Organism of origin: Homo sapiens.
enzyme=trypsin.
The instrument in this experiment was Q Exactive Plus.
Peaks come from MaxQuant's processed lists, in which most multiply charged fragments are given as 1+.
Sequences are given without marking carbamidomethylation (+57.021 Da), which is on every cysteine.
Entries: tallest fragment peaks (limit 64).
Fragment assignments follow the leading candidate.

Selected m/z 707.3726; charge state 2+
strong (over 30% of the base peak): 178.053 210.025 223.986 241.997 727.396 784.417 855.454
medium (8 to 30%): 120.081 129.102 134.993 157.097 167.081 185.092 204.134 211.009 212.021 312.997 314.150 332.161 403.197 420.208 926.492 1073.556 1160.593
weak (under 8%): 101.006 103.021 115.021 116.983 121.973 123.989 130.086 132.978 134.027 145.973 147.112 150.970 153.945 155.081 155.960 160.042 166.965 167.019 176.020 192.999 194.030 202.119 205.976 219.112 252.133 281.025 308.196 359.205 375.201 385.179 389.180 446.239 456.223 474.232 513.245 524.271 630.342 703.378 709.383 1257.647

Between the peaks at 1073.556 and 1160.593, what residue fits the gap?
The spacing of 87.037 matches serine (S), whose residue mass is 87.032.

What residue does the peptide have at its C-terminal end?
K (lysine).

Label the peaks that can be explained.
y1 +K (147.112); y2 +G (204.134); y4 +SE (420.208); y6 +PI (630.342); y7 +P (727.396); y8 +G (784.417); y9 +A (855.454); y10 +A (926.492); y11 +F (1073.556); y12 +S (1160.593); y13 +P (1257.647); b2 +GV (157.097); y1-17 (130.086); y7-18 (709.383); a2 (129.102); int GPP (252.133); int PPI (308.196); int PSF-18 (314.150); int PSF (332.161); int PSFA (403.197); int PSFAA (474.232); int PPISE (524.271); immonium F (120.081)

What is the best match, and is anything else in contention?
GVPSFAAGPPISEGK
Confidence: secure

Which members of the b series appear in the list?
b2.

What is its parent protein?
Corneodesmosin (CDSN, Q15517), residues 335 to 349.

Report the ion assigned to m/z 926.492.
At m/z 926.492 the ion is y10, which denotes the last 10 residues (AAGPPISEGK), charge 1+.

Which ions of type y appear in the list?
y1, y2, y4, y6, y7, y8, y9, y10, y11, y12 and y13.